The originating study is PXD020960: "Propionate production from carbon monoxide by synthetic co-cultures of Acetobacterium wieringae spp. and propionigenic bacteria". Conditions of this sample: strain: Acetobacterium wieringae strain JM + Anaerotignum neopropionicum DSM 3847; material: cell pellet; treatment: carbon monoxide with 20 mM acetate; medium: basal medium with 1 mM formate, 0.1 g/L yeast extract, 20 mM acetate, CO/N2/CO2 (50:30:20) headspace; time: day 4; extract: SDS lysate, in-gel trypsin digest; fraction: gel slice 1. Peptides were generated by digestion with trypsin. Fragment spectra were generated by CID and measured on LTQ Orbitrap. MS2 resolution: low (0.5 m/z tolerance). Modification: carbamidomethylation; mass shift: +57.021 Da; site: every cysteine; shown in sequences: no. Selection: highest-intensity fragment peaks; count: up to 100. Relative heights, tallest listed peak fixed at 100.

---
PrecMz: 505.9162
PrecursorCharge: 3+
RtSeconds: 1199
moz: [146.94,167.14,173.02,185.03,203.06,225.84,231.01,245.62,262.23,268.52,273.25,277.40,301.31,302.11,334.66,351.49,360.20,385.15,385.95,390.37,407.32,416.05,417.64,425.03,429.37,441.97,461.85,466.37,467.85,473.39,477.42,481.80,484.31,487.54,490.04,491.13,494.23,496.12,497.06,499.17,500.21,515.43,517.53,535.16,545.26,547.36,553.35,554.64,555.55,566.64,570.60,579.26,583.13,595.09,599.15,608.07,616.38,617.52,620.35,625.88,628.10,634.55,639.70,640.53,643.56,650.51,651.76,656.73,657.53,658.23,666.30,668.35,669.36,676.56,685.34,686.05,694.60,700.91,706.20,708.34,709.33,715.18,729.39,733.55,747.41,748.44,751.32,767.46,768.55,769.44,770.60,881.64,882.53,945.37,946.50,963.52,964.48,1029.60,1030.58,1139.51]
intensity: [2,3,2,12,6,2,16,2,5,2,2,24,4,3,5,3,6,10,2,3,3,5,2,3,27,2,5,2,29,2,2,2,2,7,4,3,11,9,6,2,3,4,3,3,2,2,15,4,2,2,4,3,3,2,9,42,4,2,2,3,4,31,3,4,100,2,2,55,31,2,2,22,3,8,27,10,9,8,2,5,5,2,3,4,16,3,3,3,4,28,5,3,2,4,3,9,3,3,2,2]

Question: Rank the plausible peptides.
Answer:
#1 DDAGKFITDYKDK: secure

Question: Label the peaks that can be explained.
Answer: 231.01 (b2); 262.23 (y2); 277.40 (y4²⁺); 385.15 (y6²⁺); 390.37 (y3); 429.37 (y11³⁺); 441.97 (y7²⁺); 467.85 (y12³⁺); 515.43 (y8²⁺); 553.35 (y4); 608.07 (y10²⁺); 634.55 (y11-H2O²⁺); 643.56 (y11²⁺); 668.35 (y5); 669.36 (y5 iso1); 685.34 (b12²⁺); 700.91 (y12²⁺); 729.39 (b7-H2O); 747.41 (b7); 748.44 (b7 iso1); 769.44 (y6); 770.60 (y6 iso1); 963.52 (b9); 964.48 (b9 iso1); 1029.60 (y8); 1030.58 (y8 iso1)

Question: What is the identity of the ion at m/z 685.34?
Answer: The identity of the m/z 685.34 peak is b12²⁺: the first 12 residues (DDAGKFITDYKD), charge 2+.

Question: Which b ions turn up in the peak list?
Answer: b2, b7, b9 and b12.

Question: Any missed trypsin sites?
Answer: Yes; the enzyme missed 2, after K5 and K11.